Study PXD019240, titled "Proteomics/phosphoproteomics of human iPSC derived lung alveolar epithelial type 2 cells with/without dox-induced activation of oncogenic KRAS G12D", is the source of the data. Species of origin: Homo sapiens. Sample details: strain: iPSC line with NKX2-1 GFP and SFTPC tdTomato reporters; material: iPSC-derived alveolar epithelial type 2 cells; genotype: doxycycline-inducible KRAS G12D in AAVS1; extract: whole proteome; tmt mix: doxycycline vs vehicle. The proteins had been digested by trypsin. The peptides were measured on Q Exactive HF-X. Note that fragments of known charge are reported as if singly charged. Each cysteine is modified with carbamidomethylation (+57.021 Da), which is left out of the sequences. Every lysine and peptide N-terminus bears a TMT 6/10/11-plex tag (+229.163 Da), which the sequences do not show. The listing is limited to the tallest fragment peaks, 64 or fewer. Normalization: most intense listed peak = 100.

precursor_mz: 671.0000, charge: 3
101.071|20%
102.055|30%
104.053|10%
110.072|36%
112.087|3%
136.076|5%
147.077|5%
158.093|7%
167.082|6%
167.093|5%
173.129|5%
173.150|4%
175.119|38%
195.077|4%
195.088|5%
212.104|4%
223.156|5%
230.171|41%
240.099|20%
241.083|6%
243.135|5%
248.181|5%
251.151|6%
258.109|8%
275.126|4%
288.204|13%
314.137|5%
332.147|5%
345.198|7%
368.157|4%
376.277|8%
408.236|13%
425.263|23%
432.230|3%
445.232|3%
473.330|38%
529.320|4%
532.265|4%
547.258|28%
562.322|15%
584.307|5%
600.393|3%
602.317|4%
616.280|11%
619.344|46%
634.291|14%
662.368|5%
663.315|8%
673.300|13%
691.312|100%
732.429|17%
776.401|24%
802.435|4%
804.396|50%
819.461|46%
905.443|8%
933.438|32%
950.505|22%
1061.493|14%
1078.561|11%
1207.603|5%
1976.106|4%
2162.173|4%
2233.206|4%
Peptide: DSDSGLEQMSIGHHIR
Estimated confidence: 99%
Not ruled out: none found
Molecular formula: C80[13C]4H136N25[15N]O29S; Taxon: Homo sapiens
Assigned peaks: y1 175.119 | y2 288.204 | y3 425.263 | y4 562.322 | y5 619.344 | y6 732.429 | y7 819.461 | y8 950.505 | y9 1078.561 | y10 1207.603 | b1 345.198 | b2 432.230 | b3 547.258 | b4 634.291 | b5 691.312 | b6 804.396 | b7 933.438 | b8 1061.493 | y1-NH3 158.093 | y3-NH3 408.236 | y5-NH3 602.317 | y7-NH3 802.435 | b4-H2O 616.280 | b5-H2O 673.300 | a5 663.315 | a6 776.401 | a7 905.443 | internal GH-CO 167.093 | internal GH 195.088 | internal HI-CO 223.156 | internal EQ-H2O 240.099 | internal LE 243.135 | internal HI 251.151 | internal EQ 258.109 | internal HH 275.126 | internal GHH 332.147 | internal IGHH 445.232 | imm(Q) 101.071 | imm(E) 102.055 | imm(M) 104.053 | imm(H) 110.072 | imm(R-NH3) 112.087 | cleaved tag 230.171